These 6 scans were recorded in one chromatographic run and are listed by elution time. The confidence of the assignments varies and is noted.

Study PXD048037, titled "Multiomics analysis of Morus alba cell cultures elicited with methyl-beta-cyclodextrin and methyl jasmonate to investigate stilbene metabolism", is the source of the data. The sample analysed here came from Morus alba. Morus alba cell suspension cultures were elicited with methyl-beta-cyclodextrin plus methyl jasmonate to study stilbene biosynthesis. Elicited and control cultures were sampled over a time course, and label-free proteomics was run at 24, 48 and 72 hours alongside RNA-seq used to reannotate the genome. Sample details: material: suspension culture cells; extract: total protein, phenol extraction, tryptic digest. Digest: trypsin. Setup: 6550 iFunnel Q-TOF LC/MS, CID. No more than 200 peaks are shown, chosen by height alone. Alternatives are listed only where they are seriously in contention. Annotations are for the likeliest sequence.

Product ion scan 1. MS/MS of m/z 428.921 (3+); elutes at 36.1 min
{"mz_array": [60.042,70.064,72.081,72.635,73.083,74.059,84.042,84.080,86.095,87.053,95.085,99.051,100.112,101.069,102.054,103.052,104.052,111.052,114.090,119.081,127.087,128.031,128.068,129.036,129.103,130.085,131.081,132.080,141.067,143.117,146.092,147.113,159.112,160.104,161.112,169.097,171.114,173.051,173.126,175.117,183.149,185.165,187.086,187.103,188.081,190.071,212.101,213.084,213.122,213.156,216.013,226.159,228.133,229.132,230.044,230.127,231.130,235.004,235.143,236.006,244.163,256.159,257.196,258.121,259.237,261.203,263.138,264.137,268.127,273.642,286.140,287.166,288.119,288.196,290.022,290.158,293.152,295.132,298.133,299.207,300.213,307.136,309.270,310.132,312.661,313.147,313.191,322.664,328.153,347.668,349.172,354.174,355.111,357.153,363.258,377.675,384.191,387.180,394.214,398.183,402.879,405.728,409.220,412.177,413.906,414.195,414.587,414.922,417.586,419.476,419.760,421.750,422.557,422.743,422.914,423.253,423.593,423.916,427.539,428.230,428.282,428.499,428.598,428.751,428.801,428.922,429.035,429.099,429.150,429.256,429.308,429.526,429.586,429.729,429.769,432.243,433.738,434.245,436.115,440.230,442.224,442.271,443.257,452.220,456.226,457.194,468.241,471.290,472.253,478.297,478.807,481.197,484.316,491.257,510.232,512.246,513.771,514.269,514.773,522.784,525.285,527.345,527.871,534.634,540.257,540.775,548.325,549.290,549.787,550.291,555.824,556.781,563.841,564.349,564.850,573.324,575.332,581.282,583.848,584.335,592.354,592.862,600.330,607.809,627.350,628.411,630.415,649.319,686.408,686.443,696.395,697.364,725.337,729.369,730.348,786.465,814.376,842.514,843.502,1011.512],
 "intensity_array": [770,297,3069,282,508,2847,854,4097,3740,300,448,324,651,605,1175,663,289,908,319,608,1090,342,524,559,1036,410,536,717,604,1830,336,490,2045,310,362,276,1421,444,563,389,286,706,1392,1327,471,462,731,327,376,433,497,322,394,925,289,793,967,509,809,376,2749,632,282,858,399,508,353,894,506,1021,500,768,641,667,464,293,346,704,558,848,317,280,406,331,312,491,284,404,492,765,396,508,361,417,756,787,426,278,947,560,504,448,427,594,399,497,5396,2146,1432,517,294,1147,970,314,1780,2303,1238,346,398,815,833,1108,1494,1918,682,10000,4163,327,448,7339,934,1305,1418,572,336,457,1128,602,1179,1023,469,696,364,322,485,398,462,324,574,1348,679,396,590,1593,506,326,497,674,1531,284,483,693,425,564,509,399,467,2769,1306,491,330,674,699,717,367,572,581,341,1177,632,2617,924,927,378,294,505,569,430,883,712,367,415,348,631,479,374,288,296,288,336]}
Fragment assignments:
70.064	imm(P)
74.059	y1++
84.080	imm(K-NH3)
86.095	imm(L/I)
102.054	imm(E)
129.103	y1-H2O
130.085	y1-NH3
131.081	a2
141.067	b2-H2O
147.113	y1
313.147	b3-NH3
421.750	y7++
422.914	p-H2O+++
423.253	p-NH3+++
428.922	p+++
443.257	b4
478.297	y8++
484.316	y4-H2O
563.841	y9++
583.848	y10-NH3++
592.354	y10++
630.415	y5
Hits:
1) TGK(carb)IPDKEILK 0.90
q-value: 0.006
Precursor neutral mass: 1283.741 Da

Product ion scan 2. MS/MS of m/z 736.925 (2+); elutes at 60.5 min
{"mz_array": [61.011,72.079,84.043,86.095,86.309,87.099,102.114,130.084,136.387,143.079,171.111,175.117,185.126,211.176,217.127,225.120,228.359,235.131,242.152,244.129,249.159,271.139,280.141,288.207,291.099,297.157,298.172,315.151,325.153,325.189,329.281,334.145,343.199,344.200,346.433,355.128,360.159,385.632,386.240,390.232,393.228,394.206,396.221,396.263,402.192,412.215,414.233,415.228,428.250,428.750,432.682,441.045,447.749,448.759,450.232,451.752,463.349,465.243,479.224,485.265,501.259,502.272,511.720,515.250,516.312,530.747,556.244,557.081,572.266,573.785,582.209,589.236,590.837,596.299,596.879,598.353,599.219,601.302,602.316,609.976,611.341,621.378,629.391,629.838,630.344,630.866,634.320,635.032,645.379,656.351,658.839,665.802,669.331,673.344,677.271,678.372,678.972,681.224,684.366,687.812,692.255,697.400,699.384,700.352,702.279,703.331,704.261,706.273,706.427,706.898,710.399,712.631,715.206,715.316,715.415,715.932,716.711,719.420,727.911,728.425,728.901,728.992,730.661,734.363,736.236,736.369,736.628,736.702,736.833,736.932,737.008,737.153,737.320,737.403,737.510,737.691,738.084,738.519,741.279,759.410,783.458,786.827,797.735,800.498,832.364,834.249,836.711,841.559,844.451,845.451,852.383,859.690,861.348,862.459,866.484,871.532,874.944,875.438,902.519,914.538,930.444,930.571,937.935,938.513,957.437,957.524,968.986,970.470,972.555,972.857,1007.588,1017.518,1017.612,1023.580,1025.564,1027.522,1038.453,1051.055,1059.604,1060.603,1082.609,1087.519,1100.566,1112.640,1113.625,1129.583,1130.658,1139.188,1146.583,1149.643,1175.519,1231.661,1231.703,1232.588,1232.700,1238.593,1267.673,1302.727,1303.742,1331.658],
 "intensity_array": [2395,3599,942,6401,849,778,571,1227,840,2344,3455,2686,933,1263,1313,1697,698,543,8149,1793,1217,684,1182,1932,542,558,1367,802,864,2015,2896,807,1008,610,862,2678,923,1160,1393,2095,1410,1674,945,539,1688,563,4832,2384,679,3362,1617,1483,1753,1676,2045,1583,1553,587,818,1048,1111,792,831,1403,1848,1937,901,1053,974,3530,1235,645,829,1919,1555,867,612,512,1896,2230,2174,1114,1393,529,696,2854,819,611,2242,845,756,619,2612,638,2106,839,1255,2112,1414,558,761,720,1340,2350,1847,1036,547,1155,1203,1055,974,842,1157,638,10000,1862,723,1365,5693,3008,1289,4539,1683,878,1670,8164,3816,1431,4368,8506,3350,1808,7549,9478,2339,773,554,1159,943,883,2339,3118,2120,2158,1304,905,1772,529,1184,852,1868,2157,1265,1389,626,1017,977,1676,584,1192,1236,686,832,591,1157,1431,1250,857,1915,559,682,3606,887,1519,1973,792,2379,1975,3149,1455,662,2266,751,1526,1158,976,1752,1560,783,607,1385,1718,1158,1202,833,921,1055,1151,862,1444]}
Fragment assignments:
72.079	imm(V)
86.095	imm(L/I)
87.099	imm(L/I) isotope
171.111	b2
175.117	y1
242.152	b3
244.129	internal AAT
288.207	y2
325.189	b4-H2O
343.199	b4
386.240	a5
396.221	b5-H2O
414.233	b5
501.259	b6
516.312	y4
602.316	b7
629.391	y5
673.344	b8
678.372	y13-H2O++
727.911	p-H2O++
728.425	p-NH3++
783.458	y6-NH3
800.498	y6
844.451	b9
845.451	b9 isotope
871.532	y7
957.524	b10
1059.604	y9
1060.603	y9 isotope
1112.640	y10-H2O
1113.625	y10-NH3
1130.658	y10
1231.703	y11
1232.700	y11 isotope
1302.727	y12
Hits:
1) VAATASTAK(carb)LDLLR 0.90
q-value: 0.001
Precursor neutral mass: 1471.835 Da

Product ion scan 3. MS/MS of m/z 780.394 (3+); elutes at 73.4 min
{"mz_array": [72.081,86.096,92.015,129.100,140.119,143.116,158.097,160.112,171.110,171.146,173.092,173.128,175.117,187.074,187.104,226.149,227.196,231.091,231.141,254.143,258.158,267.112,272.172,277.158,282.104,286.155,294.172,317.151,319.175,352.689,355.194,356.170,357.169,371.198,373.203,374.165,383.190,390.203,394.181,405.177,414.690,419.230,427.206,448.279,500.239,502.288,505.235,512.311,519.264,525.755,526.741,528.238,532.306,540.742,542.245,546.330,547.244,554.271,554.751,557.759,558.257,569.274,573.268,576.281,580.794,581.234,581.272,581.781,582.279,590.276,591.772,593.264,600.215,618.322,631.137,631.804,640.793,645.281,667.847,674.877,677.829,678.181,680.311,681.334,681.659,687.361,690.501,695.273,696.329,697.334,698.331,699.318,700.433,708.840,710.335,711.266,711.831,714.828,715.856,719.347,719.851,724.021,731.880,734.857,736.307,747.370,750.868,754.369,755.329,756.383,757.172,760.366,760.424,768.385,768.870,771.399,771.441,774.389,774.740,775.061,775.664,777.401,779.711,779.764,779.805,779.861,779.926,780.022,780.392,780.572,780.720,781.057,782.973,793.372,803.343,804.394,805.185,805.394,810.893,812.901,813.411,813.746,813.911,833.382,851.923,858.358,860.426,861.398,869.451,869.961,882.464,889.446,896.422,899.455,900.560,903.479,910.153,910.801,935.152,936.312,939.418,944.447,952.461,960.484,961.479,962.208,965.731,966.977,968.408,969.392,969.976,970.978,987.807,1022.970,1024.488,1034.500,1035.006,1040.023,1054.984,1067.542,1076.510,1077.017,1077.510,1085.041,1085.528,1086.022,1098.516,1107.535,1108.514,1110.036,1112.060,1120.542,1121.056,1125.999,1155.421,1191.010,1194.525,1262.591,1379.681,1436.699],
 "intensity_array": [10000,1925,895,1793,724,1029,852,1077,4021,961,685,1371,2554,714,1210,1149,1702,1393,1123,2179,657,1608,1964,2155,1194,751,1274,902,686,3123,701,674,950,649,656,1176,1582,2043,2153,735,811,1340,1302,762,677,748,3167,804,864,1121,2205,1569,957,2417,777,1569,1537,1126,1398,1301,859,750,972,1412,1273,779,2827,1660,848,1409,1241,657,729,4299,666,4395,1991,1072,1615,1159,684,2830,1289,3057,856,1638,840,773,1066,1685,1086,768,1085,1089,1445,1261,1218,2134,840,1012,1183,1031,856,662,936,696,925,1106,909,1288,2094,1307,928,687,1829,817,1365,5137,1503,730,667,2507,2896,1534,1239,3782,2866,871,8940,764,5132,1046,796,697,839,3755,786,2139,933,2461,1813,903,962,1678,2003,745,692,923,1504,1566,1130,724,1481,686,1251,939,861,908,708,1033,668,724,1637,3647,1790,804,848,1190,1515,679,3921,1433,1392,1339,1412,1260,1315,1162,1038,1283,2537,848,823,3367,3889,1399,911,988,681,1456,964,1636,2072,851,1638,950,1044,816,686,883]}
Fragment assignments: nothing assigned
Hits: unidentified
Precursor neutral mass: 2338.160 Da

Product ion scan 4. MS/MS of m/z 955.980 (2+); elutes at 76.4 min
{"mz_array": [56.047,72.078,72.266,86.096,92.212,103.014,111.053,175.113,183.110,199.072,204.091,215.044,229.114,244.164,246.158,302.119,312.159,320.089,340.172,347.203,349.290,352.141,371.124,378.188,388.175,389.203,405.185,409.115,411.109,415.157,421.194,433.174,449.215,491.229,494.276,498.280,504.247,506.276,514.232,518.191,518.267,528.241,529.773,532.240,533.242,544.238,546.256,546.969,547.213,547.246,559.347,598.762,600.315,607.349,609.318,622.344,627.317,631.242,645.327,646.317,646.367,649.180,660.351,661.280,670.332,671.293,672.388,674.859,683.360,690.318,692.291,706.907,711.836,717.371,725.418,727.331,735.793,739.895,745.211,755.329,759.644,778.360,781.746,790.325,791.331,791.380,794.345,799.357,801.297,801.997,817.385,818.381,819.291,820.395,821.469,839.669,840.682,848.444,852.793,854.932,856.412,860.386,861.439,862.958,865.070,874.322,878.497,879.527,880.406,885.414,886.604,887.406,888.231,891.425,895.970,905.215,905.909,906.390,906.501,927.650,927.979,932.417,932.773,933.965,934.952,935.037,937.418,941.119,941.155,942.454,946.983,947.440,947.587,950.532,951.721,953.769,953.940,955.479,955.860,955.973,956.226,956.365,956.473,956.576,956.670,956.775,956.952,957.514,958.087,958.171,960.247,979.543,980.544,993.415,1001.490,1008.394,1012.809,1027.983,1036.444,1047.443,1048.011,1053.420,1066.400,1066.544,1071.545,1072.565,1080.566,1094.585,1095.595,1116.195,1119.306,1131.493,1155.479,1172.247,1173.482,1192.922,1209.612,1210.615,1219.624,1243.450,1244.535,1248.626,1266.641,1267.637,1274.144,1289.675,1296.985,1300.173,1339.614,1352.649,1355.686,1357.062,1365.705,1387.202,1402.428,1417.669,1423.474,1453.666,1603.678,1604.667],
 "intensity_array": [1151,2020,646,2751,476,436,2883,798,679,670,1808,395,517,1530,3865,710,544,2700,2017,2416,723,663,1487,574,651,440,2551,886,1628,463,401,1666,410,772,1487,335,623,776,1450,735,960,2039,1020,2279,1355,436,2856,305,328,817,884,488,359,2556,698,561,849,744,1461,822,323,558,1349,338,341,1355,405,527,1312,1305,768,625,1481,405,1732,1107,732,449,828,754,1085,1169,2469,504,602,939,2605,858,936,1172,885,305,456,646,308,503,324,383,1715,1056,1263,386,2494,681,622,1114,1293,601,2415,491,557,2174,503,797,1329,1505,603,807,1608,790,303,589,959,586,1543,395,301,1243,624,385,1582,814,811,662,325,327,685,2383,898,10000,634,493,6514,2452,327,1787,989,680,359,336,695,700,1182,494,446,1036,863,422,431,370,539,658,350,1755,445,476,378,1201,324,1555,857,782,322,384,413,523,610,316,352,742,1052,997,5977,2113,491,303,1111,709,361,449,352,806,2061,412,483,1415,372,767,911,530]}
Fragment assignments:
72.078	imm(V)
86.096	imm(L/I)
183.110	b2-H2O
246.158	y2
312.159	b3-H2O
320.089	internal SEC
347.203	y3
415.157	b4-H2O
433.174	b4
494.276	y4
518.267	a5
528.241	b5-H2O
546.256	b5
607.349	y5
627.317	b6-H2O
645.327	b6
683.360	y13++
739.895	y14++
799.357	b8-H2O
817.385	b8
818.381	b8 isotope
878.497	y8
932.417	b9
946.983	p-H2O++
955.973	p++
956.473	p++ isotope
979.543	y9
1094.585	y10
1095.595	y10 isotope
1209.612	y11
1210.615	y11 isotope
1248.626	y12-H2O
1266.641	y12
1267.637	y12 isotope
1365.705	y13
1417.669	b14
Hits:
1) ISECLVGDDTGTILFTAR 0.99
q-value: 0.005
Precursor neutral mass: 1909.945 Da

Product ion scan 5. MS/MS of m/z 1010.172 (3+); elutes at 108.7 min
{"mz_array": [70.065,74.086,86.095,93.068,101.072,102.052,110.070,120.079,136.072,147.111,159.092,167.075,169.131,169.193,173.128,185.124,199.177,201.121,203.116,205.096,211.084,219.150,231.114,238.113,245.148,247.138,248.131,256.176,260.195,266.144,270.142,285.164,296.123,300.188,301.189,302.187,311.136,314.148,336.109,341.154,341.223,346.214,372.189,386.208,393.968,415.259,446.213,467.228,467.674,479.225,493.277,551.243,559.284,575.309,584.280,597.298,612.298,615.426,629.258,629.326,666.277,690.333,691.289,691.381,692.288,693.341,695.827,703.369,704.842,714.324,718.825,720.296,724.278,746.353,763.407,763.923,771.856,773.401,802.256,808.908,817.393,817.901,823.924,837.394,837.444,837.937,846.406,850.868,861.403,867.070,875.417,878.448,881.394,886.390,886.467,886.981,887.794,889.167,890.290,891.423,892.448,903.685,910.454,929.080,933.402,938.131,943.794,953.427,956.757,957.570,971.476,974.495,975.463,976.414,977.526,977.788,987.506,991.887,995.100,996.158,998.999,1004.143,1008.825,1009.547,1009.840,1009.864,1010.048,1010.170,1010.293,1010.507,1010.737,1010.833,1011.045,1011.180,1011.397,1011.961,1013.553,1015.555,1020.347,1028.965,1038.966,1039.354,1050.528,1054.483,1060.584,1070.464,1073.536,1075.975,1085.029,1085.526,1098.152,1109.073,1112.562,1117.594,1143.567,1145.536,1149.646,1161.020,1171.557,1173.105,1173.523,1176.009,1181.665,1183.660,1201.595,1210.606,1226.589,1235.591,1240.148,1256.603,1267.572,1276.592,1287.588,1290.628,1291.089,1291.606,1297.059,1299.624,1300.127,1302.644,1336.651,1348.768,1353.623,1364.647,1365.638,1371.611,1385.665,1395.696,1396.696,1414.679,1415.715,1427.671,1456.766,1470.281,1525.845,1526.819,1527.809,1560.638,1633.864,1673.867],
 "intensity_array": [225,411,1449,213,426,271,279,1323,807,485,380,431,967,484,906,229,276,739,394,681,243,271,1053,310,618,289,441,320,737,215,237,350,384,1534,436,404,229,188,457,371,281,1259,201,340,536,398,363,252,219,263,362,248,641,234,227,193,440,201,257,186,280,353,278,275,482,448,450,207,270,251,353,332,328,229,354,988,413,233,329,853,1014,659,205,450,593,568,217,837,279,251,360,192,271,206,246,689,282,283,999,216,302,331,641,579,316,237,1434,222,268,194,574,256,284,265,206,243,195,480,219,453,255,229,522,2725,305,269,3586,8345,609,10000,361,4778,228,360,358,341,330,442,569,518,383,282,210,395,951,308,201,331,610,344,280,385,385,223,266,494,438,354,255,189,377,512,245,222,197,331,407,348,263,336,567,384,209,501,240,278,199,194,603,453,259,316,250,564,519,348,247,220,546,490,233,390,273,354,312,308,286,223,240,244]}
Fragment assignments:
70.065	imm(P)
86.095	imm(L/I)
101.072	imm(Q)
120.079	imm(F)
147.111	y1
159.092	imm(W)
173.128	a2
201.121	b2
260.195	y2
300.188	b3
301.189	b3 isotope
559.284	b5
575.309	y5-H2O
695.827	y11-H2O++
704.842	y11++
817.393	y14++
817.901	y14++ isotope
1004.143	p-H2O+++
1054.483	b10
1085.029	y19++
1085.526	y19++ isotope
1226.589	y22-H2O++
1235.591	y22++
1267.572	b23-NH3++
1290.628	y23-H2O++
1291.089	y23-NH3++
1299.624	y23++
1395.696	b13
1414.679	y25++
Hits:
1) TVVMQSTIGDLIDPAGWAEWDKDFALK with a sodium ion in place of a proton (+21.982 Da); the site is not settled 0.40
Precursor neutral mass: 3027.494 Da

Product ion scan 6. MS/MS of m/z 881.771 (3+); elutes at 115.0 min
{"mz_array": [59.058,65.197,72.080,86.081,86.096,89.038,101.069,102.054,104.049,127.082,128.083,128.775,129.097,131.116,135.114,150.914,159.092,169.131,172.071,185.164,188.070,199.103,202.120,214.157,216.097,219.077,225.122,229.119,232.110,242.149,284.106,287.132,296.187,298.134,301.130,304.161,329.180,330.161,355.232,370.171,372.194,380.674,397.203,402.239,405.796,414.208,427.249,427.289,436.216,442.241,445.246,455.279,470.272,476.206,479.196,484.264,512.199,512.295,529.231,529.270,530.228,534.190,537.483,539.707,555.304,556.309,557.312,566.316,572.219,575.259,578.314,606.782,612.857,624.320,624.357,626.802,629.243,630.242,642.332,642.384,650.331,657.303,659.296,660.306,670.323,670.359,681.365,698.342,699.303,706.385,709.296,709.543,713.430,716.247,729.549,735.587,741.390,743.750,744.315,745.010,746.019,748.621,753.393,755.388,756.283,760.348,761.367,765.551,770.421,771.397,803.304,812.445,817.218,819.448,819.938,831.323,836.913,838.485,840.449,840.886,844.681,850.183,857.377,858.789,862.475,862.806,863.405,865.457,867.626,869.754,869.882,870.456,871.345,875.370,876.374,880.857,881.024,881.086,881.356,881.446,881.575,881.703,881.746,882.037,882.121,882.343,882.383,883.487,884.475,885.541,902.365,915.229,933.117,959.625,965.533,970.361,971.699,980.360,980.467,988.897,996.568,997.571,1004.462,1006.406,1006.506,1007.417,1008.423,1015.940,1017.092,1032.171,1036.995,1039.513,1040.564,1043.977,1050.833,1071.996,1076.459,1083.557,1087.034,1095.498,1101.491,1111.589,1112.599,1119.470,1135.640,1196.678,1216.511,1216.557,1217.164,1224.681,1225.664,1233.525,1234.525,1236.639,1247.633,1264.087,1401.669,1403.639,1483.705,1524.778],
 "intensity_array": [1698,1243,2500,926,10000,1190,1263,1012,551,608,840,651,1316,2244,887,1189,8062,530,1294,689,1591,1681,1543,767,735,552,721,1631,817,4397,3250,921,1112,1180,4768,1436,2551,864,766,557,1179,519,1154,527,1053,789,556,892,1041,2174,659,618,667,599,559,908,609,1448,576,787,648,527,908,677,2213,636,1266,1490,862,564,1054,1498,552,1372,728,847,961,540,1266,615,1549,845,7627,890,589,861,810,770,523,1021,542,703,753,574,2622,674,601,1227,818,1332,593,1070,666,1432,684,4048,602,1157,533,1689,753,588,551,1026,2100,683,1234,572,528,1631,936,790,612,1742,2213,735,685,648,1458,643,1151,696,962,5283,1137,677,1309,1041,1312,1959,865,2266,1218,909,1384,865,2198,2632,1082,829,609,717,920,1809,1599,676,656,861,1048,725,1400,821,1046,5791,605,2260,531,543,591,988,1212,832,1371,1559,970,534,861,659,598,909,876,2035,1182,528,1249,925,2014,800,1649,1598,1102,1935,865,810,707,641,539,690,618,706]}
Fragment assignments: nothing assigned
Hits: none found
Precursor neutral mass: 2642.291 Da